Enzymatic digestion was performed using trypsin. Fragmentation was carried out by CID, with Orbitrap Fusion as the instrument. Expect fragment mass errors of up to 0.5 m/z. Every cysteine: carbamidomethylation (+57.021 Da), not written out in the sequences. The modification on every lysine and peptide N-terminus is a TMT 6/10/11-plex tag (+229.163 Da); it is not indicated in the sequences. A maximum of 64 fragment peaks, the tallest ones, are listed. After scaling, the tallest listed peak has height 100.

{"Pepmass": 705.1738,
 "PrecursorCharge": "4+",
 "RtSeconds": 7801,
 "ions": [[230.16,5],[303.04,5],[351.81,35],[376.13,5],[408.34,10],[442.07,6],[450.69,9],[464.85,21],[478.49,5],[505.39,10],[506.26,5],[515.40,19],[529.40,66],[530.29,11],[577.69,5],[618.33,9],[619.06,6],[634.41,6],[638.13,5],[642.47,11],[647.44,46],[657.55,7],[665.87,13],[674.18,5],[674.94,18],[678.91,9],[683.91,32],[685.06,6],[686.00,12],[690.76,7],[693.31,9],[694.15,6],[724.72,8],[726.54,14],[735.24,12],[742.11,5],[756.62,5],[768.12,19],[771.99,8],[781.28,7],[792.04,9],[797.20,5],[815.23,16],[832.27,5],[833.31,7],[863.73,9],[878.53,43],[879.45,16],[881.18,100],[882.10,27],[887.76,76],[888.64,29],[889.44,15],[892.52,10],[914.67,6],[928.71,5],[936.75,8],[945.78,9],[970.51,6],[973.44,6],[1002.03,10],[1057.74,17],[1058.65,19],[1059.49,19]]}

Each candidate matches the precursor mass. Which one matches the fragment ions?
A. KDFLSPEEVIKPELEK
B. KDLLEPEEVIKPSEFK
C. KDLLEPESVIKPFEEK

C. How many b and y ions does each candidate match? 13 for A, 18 for B and 30 for C.

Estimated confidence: secure, 99%
Fragment ions: b2²⁺ at 351.81 | y1 at 376.13 | b3²⁺ at 408.34 | b4²⁺ at 464.85 | y2 at 505.39 | b5²⁺ at 529.40 | y6²⁺ at 618.33 | y3 at 634.41 | b7²⁺ at 642.47 | b11³⁺ at 647.44 | y7²⁺ at 674.94 | b8²⁺ at 686.00 | y8²⁺ at 724.72 | b9-H2O²⁺ at 726.54 | y9²⁺ at 768.12 | y4 at 781.28 | b10²⁺ at 792.04 | y5 at 878.53 | y5 13C at 879.45 | y11²⁺ at 881.18 | b4 at 928.71 | y12²⁺ at 945.78 | y13²⁺ at 1002.03 | b5 at 1057.74 | y14²⁺ at 1058.65